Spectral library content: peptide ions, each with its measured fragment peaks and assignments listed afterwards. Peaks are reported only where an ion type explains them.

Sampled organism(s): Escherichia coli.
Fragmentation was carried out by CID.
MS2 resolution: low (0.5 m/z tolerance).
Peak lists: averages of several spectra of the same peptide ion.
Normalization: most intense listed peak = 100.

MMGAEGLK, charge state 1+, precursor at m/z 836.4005
317.20 | 64 "y3" / 446.30 | 43 "y4" / 517.30 | 17 "y5"
559.20 | 54 "b6-H2O" / 560.30 | 14 "b6-H2O 13C" / 574.30 | 100 "y6"
575.20 | 22 "y6 13C" / 577.20 | 18 "b6" / 662.20 | 51 "a7"
672.20 | 92 "b7-H2O" / 673.20 | 23 "b7-H2O 13C" / 690.20 | 60 "b7"
691.30 | 17 "b7 13C" / 818.30 | 91 "prec-H2O"
Reliability: 0.99

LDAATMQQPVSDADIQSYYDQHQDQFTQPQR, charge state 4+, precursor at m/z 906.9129
400.20 | 27 "y3" / 528.30 | 11 "y4" / 585.30 | 11 "b6-H2O"
603.20 | 11 "b6" / 629.30 | 17 "y5" / 706.90 | 10 "y11^2"
731.20 | 15 "b7" / 764.50 | 23 "y12^2" / 776.30 | 12 "y6"
778.80 | 14 "b15^2" / 842.40 | 12 "b8-NH3" / 846.10 | 54 "y13^2"
877.50 | 10 "b17-H2O^2" / 886.50 | 32 "b17^2" / 927.50 | 38 "y14^2"
965.60 | 24 "y24^3" / 971.20 | 100 "y15^2" / 1034.70 | 54 "y16^2"
1055.40 | 13 "b10" / 1085.60 | 24 "y27^3" / 1149.10 | 26 "y18^2"
1242.20 | 13 "y20^2" / 1285.70 | 47 "y21^2" / 1383.70 | 11 "y23^2"
Reliability: 0.99

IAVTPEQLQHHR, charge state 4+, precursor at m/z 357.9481
157.10 | 8 "a2 or y1-H2O" / 175.20 | 6 "y1" / 185.10 | 14 "b2"
306.10 | 17 "b6^2" / 312.20 | 9 "y2" / 367.30 | 11 "b4-H2O"
385.20 | 32 "b4" / 386.30 | 6 "b4 13C" / 409.90 | 100 "y6^2"
415.70 | 17 "y10^3" / 449.20 | 9 "y3" / 465.40 | 70 "y7-H2O^2"
474.20 | 14 "y7^2" / 482.30 | 15 "b5" / 483.30 | 4 "b5 13C"
522.90 | 55 "y8^2" / 573.50 | 20 "y9^2"
Reliability: 0.99